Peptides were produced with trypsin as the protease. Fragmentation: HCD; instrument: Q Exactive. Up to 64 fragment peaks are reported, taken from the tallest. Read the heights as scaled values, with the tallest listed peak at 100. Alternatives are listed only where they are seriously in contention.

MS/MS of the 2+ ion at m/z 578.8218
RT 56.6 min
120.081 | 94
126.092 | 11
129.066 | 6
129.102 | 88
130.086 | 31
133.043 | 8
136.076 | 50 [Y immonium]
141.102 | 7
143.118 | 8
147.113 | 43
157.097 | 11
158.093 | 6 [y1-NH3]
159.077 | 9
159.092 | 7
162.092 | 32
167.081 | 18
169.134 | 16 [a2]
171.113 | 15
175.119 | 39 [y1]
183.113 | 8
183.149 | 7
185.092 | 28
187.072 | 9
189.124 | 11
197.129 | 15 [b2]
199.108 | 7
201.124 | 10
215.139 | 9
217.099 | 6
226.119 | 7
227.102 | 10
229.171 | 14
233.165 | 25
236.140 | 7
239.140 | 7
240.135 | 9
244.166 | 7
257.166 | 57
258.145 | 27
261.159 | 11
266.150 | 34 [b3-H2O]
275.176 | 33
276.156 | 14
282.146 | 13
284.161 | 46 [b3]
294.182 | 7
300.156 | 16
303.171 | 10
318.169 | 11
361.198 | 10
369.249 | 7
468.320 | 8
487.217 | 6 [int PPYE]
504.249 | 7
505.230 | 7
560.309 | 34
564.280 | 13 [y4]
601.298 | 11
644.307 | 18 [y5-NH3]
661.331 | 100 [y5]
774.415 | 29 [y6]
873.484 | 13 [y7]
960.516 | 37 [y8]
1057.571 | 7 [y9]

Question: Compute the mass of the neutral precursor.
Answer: 1155.629 Da, found by subtracting 1.00728 from the m/z and multiplying the difference by 2.

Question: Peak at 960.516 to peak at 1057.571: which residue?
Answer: The match is proline (P): gap 97.055, residue mass 97.053.

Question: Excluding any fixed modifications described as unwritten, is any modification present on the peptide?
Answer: No modifications to list.

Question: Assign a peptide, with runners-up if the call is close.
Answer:
1. VPSVLPPYER | 99%

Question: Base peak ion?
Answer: m/z 661.331 is labelled y5, which refers to the last 5 residues (PPYER), charge 1+.